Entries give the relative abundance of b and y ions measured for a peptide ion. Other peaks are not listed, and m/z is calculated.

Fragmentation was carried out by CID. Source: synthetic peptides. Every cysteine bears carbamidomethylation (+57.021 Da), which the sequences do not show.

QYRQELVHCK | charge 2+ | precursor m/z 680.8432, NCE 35
292.129   11 = b2
307.143   441 = y2
353.169   8 = b5++
444.202   453 = y3
448.230   35 = b3
457.232   4 = y7++
459.246   6 = b7++
527.775   367 = b8++
535.282   50 = y8++
543.271   131 = y4
576.289   30 = b4
607.790   999 = b9++
616.814   699 = y9++
656.355   213 = y5
705.331   232 = b5
785.397   18 = y6
818.416   171 = b6
913.456   54 = y7
917.484   863 = b7
1054.543   618 = b8
1069.557   13 = y8
1214.573   15 = b9
1232.620   16 = y9

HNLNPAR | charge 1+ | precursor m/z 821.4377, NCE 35
246.156   14 = y2
252.109   125 = b2
343.209   198 = y3
365.193   160 = b3
457.252   106 = y4
479.236   999 = b4
570.336   389 = y5
576.289   51 = b5
647.326   491 = b6
684.379   184 = y6

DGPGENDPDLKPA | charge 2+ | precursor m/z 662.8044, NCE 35
187.108   73 = y2
270.108   3 = b3
315.203   224 = y3
327.130   10 = b4
378.200   1 = y7++
428.287   97 = y4
435.222   1 = y8++
456.173   92 = b5
528.254   1 = y10++
543.314   16 = y5
570.215   46 = b6
576.780   399 = y11++
605.291   93 = y12++
618.281   33 = b12++
640.366   330 = y6
685.242   193 = b7
755.393   75 = y7
782.295   10 = b8
869.436   205 = y8
897.322   140 = b9
998.479   39 = y9
1010.406   402 = b10
1055.500   26 = y10
1138.501   999 = b11
1152.553   6 = y11
1209.575   1 = y12

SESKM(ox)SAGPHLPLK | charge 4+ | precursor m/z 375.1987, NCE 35
147.113   181 = y1
179.128   29 = y3++
203.136   19 = y5+++
216.608   66 = b4++
217.082   741 = b2
235.487   83 = y6+++
235.670   83 = y4++
260.197   99 = y2
278.173   165 = y8+++
290.126   48 = b5++
304.114   111 = b3
304.200   111 = y5++
343.487   357 = b10+++
352.726   184 = y6++
356.195   141 = y10+++
357.250   999 = y3
369.160   299 = b7++
381.182   178 = b11+++
381.237   178 = y7++
397.671   47 = b8++
416.756   118 = y8++
427.904   62 = y12+++
432.209   122 = b4
446.197   126 = b9++
451.227   84 = b13+++
460.272   378 = y9++
470.334   277 = y4
470.919   277 = y13+++
514.727   259 = b10++
571.269   100 = b11++
579.244   31 = b5
597.837   16 = y11++
607.393   27 = y5
619.795   54 = b12++
641.353   5 = y12++
666.276   6 = b6
676.337   4 = b13++
737.313   16 = b7
761.467   6 = y7
832.504   2 = y8
919.536   1 = y9

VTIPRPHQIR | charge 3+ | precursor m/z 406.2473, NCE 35
175.119   80 = y1
201.123   169 = b2
277.164   92 = y4++
284.184   42 = b5++
288.203   36 = y2
314.207   94 = b3
325.690   42 = y5++
403.741   2 = y6++
411.260   9 = b4
416.262   43 = y3
452.267   784 = y7++
465.269   37 = b8++
508.809   999 = y8++
521.811   52 = b9++
553.320   87 = y4
559.333   469 = y9++
567.361   66 = b5
650.373   11 = y5
664.414   15 = b6

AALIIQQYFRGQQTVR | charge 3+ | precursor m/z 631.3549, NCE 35
188.121   4 = y3++
252.150   5 = y4++
256.166   97 = b3
274.187   32 = y2
316.180   20 = y5++
369.250   125 = b4
375.235   38 = y3
422.741   117 = y7++
482.334   133 = b5
496.275   537 = y8++
503.294   107 = y4
577.807   220 = y9++
602.846   999 = b10++
610.392   209 = b6
631.352   3 = y5
631.356   3 = b11++
641.836   161 = y10++
688.374   101 = y6
695.385   49 = b12++
705.865   424 = y11++
738.451   138 = b7
759.415   118 = b13++
762.408   585 = y12++
818.950   541 = y13++
844.475   120 = y7
859.473   54 = b15++
875.492   251 = y14++
901.514   44 = b8
991.543   16 = y8
1048.583   28 = b9
1154.607   4 = y9
1204.684   13 = b10
1261.705   5 = b11
1389.764   3 = b12

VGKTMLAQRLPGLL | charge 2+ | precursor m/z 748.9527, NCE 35
245.186   20 = y2
285.192   34 = b3
302.207   9 = y3
351.204   4 = b7++
386.240   45 = b4
398.756   15 = y7++
399.260   393 = y4
415.234   4 = b8++
434.274   2 = y8++
493.284   10 = b9++
512.344   82 = y5
517.280   64 = b5
549.826   45 = b10++
556.336   2 = y10++
598.353   64 = b11++
606.860   9 = y11++
626.863   190 = b12++
630.364   166 = b6
668.445   188 = y6
670.908   148 = y12++
683.405   653 = b13++
699.419   78 = y13++
701.401   131 = b7
796.504   188 = y7
829.460   94 = b8
867.541   416 = y8
980.625   240 = y9
985.561   149 = b9
1098.645   999 = b10
1111.666   155 = y10
1195.698   34 = b11
1212.713   177 = y11
1252.719   6 = b12
1340.808   2 = y12
1365.803   3 = b13
1397.830   1 = y13

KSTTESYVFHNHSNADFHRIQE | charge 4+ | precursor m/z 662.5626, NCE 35
216.134   12 = b2
228.126   2 = y5+++
273.156   4 = y4++
274.140   3 = b5++
276.119   40 = y2
277.149   18 = y6+++
317.182   2 = b3
339.170   2 = y8+++
341.685   221 = y5++
377.184   8 = y9+++
389.203   26 = y3
394.193   6 = b10+++
399.187   17 = b7++
415.219   775 = y6++
418.230   4 = b4
432.207   1 = b11+++
451.881   2 = y11+++
472.733   28 = y7++
489.896   13 = y12+++
506.904   19 = b13+++
508.251   18 = y8++
535.582   99 = y13+++
545.304   233 = y4
547.272   50 = b5
565.273   34 = y9++
568.597   29 = b15+++
584.605   91 = y14+++
590.785   78 = b10++
606.940   158 = b16+++
608.789   120 = y10++
617.628   101 = y15+++
634.304   40 = b6
655.962   9 = b17+++
671.982   17 = y16+++
677.318   57 = y11++
682.363   155 = y5
701.649   150 = b18+++
716.336   57 = b12++
734.340   182 = y12++
753.682   113 = b19+++
759.852   60 = b13++
777.689   50 = y19+++
797.368   111 = b7
802.869   261 = y13++
811.372   296 = y20+++
816.874   59 = b14++
829.432   175 = y6
840.383   999 = y21+++
852.392   17 = b15++
876.404   206 = y14++
896.436   76 = b8
909.906   914 = b16++
925.938   79 = y15++
944.458   49 = y7
983.440   106 = b17++
1015.496   38 = y8
1043.504   63 = b9
1050.985   100 = y17++
1051.969   55 = b18++
1129.538   19 = y9
1166.031   27 = y19++
1180.563   18 = b10
1186.562   2 = b20++
1216.554   16 = y20++
1216.571   16 = y10
1294.606   7 = b11
1353.629   3 = y11
1431.665   1 = b12
1467.672   1 = y12
1604.731   2 = y13